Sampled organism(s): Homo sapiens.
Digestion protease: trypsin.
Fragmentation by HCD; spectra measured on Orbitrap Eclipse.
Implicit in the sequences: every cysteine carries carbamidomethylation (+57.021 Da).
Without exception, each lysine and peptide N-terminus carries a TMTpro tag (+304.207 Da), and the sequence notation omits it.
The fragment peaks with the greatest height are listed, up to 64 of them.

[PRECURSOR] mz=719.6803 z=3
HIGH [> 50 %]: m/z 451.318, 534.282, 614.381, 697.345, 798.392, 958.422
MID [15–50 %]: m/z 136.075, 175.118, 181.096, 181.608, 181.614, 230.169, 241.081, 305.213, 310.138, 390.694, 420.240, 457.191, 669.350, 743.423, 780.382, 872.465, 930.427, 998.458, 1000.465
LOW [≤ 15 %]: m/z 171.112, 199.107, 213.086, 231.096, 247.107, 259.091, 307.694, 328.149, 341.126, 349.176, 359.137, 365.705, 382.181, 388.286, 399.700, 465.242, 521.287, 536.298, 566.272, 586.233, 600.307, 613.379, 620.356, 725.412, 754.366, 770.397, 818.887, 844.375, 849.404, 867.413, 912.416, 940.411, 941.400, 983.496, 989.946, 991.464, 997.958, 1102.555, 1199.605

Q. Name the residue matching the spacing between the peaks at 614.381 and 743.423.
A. The residue matching the gap of 129.042 is glutamate (E), residue mass 129.043.

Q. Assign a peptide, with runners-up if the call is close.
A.
* DNYTCPTEEEYK	almost certain, 99%

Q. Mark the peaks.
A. 451.32 -> y1; 614.38 -> y2; 307.69 -> y2(2+); 743.42 -> y3; 872.47 -> y4; 1102.56 -> y6; 1199.61 -> y7; 600.31 -> y7(2+); 420.24 -> b1; 534.28 -> b2; 697.35 -> b3; 798.39 -> b4; 958.42 -> b5; 725.41 -> y3-H2O; 983.50 -> y5-H2O; 780.38 -> b4-H2O; 940.41 -> b5-H2O; 941.40 -> b5-NH3; 669.35 -> a3; 770.40 -> a4; 930.43 -> a5; 171.11 -> int PT-CO; 181.10 -> int PT-H2O; 199.11 -> int PT; 213.09 -> int TE-H2O; 231.10 -> int TE; 241.08 -> int EE-H2O; 259.09 -> int EE; 310.14 -> int PTE-H2O; 328.15 -> int PTE; 341.13 -> int TCP-H2O; 359.14 -> int TCP; 457.19 -> int PTEE; 586.23 -> int PTEEE; 136.08 -> Y immonium; 305.21 -> tag ion

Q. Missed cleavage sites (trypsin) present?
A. No site was missed.

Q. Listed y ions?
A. y1, y2, y3, y4, y6 and y7.